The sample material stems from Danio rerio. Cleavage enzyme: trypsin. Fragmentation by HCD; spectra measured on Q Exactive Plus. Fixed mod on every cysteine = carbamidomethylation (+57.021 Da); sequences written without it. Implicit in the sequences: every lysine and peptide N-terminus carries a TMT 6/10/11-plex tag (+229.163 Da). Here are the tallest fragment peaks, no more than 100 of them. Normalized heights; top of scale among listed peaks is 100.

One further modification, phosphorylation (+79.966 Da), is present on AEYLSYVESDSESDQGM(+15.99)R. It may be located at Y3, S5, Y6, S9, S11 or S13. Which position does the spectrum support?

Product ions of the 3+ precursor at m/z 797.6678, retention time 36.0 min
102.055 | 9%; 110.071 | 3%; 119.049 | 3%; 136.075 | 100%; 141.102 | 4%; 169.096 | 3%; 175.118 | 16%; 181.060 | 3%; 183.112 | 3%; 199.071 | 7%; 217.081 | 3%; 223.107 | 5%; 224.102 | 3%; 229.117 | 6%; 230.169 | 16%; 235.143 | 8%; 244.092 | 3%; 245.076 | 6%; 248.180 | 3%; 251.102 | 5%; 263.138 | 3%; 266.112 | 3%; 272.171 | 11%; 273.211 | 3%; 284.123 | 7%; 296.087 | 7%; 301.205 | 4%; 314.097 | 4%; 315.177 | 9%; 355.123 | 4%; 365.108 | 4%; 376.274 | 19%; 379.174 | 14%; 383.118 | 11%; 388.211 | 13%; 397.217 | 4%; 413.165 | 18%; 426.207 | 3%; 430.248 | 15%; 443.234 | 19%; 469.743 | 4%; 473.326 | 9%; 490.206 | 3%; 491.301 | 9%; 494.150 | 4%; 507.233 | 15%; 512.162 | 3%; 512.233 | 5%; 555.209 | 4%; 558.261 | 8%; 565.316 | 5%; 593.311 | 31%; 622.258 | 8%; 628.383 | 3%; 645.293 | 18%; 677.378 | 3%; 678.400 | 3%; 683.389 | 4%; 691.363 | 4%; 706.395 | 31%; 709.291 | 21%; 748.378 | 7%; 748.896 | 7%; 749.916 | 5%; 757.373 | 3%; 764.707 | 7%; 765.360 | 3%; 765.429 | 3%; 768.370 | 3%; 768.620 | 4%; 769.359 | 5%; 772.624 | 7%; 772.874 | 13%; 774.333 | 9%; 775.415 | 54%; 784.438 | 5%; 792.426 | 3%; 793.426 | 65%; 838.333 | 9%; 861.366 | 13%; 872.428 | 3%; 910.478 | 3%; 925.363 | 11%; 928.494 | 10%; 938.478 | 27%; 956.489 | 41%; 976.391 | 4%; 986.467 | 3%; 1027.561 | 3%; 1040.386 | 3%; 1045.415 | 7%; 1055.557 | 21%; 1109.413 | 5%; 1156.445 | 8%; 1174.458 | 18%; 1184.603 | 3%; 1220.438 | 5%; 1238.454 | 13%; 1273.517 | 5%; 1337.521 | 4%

Compatible with y8 at 925.363 and y9 at 1040.386: S9. Not compatible: S11. Placement on S9 fits b6 at 956.489, b7 at 1055.557 and b8 at 1184.603; placement on Y6 does not. b5 at 793.426, b6 at 956.489 and b7 at 1055.557: consistent with S9, not with S5. The modification is on S9: AEYLSYVES(+79.97)DSESDQGM(+15.99)R.

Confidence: 0.99
Fragment annotation: 102.055: immonium E | 136.075: immonium Y | 175.118: y1 | 199.071: internal SE-18 | 217.081: internal SE | 223.107: internal SY-28 | 229.117: internal VE | 230.169: whole tag | 235.143: internal YV-28 | 244.092: internal DQ | 251.102: internal SY | 263.138: internal YV | 273.211: a1 | 301.205: b1 | 315.177: y3-64 | 379.174: y3 | 430.248: b2 | 443.234: y4-64 | 490.206: y4-17 | 507.233: y4 | 555.209: y10-98^2 | 558.261: y5-64 | 565.316: a3 | 593.311: b3 | 622.258: y5 | 645.293: y6-64 | 678.400: a4 | 706.395: b4 | 709.291: y6 | 765.429: a5 | 774.333: y7-64 | 775.415: b5-18 | 793.426: b5 | 838.333: y7 | 861.366: y8-64 | 925.363: y8 | 928.494: a6 | 938.478: b6-18 | 956.489: b6 | 976.391: y9-64 | 1027.561: a7 | 1040.386: y9 | 1055.557: b7 | 1109.413: y10-98 | 1184.603: b8 | 1238.454: y11-98 | 1337.521: y12-98